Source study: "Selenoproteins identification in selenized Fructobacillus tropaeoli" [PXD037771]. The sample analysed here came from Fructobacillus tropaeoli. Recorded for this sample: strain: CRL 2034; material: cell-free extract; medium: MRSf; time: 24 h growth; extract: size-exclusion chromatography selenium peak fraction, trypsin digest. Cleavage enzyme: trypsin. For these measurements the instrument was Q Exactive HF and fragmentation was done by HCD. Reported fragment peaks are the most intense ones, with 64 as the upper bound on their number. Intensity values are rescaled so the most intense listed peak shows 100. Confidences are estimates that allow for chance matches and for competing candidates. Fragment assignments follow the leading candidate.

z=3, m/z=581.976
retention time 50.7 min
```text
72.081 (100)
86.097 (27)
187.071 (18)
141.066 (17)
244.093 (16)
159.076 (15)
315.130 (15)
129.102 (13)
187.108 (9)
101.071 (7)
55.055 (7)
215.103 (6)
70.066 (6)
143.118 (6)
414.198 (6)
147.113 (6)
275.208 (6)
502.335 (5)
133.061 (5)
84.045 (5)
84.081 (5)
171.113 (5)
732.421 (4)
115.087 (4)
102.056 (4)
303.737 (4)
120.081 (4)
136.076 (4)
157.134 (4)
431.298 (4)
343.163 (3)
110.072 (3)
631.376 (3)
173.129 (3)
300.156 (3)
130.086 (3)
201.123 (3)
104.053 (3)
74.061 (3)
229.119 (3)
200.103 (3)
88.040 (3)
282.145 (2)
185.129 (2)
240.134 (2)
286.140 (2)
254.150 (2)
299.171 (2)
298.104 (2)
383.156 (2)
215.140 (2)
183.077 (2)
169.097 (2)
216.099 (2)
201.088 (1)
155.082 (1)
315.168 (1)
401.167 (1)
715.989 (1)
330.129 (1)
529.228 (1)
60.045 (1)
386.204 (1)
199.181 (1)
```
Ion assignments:
72.081: immonium V
86.097: immonium L/I
187.071: b2+
244.093: internal DQ
159.076: a2+
315.130: internal DQA
129.102: y1-H2O+
187.108: internal DV-CO
101.071: immonium Q
215.103: internal DV
143.118: internal AV-CO
414.198: internal VDQA
147.113: y1+
275.208: y2+
502.335: y5+
84.045: immonium E-H2O
84.081: immonium K-NH3
171.113: internal AV
732.421: y7+
102.056: immonium E
157.134: internal AL-CO
431.298: y4+
343.163: internal VDQ
631.376: y6+
300.156: internal AVE
130.086: y1-NH3+
201.123: internal VE-CO
74.061: y1++
229.119: internal VE
200.103: internal QA
88.040: immonium D
282.145: internal AVE-H2O
185.129: internal AL
286.140: b3+
299.171: internal QAV
383.156: b4-H2O+
215.140: internal LT
183.077: internal EA-H2O
216.099: internal DQ-CO
201.088: internal EA
401.167: b4+
330.129: internal DVD
529.228: b5+
Candidate: ADVDQAVEALTEAGVKK, 0.99
PTMs: none; Calculated mass: 1742.9050 Da; Bonds covered: 10 of 16; From protein: Malonyl CoA-acyl carrier protein transacylase (R53137_KAKDMLNK_00840, A0ABM9MUP9); Precursor neutral mass: 1742.906 Da; Stretches of unproven order: A1-D2, A6-L10, G14-V15